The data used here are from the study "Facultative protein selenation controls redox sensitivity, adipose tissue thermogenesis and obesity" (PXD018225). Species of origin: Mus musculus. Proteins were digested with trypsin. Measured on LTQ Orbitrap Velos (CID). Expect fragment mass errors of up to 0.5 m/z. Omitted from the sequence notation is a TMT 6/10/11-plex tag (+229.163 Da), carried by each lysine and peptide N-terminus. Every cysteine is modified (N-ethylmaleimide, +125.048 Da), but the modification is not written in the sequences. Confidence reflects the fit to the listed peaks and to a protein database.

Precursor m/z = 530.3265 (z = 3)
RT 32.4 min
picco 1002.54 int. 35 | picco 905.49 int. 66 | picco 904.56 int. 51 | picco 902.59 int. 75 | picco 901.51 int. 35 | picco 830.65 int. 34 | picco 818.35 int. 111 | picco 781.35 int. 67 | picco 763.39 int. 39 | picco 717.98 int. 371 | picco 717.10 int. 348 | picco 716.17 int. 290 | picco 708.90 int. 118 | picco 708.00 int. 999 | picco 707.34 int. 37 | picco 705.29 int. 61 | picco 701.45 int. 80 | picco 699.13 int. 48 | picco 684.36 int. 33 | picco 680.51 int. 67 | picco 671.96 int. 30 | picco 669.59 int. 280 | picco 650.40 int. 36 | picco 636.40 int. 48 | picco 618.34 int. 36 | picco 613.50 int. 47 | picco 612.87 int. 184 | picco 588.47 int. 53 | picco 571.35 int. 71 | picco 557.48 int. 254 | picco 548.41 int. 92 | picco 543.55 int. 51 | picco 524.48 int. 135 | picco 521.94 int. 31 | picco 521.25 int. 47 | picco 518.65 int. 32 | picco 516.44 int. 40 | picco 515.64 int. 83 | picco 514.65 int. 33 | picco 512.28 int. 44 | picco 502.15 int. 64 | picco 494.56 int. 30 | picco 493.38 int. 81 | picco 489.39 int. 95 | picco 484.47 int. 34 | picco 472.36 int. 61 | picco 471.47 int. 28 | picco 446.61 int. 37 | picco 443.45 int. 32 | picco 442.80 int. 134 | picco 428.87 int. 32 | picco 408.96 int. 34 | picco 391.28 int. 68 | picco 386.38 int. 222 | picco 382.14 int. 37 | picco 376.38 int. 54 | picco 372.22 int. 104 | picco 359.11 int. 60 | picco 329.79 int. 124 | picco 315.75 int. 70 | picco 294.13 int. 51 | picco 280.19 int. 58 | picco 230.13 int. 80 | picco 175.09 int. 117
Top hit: KAILTQWDR
How sure: 99%
Other candidates: nothing close
Modifications: only the fixed ones
Elemental formula: C67[13C]8H123N17[15N]2O18
Calculated monoisotopic mass: 1587.9503 Da
Intensity explained: 37%
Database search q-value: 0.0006
Protein match: Flavin-containing monooxygenase 1 (Fmo1, P50285)
Position in protein: 486-494
Species: Mus musculus
Labelled peaks: [(175.09, "y1"), (705.29, "y5"), (818.35, "y6"), (1002.54, "y8"), (329.79, "b2++"), (386.38, "b3++"), (442.80, "b4++"), (557.48, "b6++"), (650.40, "b7++"), (708.00, "b8++"), (548.41, "b6-H2O++"), (524.48, "precursor-H2O+++")]